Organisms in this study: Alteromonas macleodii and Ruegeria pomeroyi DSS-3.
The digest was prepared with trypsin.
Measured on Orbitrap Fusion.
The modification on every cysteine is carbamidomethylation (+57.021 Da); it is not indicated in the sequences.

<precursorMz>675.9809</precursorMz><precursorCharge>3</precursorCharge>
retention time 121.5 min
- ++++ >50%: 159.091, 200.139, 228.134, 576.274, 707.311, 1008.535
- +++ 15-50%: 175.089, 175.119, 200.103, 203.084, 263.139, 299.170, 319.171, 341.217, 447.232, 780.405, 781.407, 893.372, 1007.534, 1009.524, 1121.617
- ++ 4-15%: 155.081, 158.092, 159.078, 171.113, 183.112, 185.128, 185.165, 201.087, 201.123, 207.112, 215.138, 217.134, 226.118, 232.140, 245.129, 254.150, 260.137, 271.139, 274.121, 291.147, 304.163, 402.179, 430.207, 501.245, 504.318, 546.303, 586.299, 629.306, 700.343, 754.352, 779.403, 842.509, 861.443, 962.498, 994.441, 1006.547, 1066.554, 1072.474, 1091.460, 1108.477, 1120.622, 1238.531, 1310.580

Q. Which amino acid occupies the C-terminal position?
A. Arginine, R.

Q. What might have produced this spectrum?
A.
1) AMAQVQAAFNTWMEQSGR 0.99

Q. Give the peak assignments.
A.
ion	m/z
y1-NH3	158.092
Imm-W	159.091
a2	175.089
y1	175.119
int. AQ	200.103
int. QV-CO	200.139
b2	203.084
int. QV	228.134
y2	232.140
int. QAA	271.139
b3	274.121
int. AQV	299.170
y3	319.171
b4	402.179
y4-NH3	430.207
y4	447.232
b5	501.245
y5	576.274
b6	629.306
b7	700.343
y6	707.311
b8-NH3	754.352
y8	994.441
y9-NH3	1091.460
y9	1108.477
y10-NH3	1238.531

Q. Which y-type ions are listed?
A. y1, y2, y3, y4, y5, y6, y8 and y9.